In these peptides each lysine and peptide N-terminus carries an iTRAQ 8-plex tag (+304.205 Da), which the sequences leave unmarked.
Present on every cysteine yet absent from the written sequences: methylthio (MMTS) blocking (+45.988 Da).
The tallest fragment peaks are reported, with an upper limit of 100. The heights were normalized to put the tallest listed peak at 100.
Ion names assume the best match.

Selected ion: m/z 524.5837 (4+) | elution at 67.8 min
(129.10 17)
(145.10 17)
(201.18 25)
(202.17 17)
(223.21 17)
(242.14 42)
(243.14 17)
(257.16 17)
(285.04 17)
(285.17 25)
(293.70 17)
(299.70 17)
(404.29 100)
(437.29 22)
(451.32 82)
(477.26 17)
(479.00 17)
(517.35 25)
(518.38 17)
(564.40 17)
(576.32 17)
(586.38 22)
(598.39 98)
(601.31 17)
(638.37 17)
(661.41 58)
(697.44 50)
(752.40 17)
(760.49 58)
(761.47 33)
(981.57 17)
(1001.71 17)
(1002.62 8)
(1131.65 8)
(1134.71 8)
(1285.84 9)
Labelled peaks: y1 +K 451.32 | y2 +F 598.39 | y2^2 299.70 | y3 +V 697.44 | b1 +V 404.29 | b5 760.49 | b3-H2O 586.38
Ranking:
  VISGVLQLGNIVFK (90%)
PTMs: only the fixed ones
Molecular formula: C84[13C]14H167N23[15N]2O24
Monoisotopic mass: 2094.3026 Da
Intensity explained: 43%
Protein: Myosin-9 (MYH9, P35579)
Residues: 342-355
Order not shown by the fragments: I2-V5, L6-I11

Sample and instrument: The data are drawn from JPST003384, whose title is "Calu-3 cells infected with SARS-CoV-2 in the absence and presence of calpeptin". Material from Homo sapiens was analysed. Conditions of this sample: strain: Calu-3; material: cells. Peptides were produced with trypsin as the protease. Acquisition instrument: TripleTOF 5600.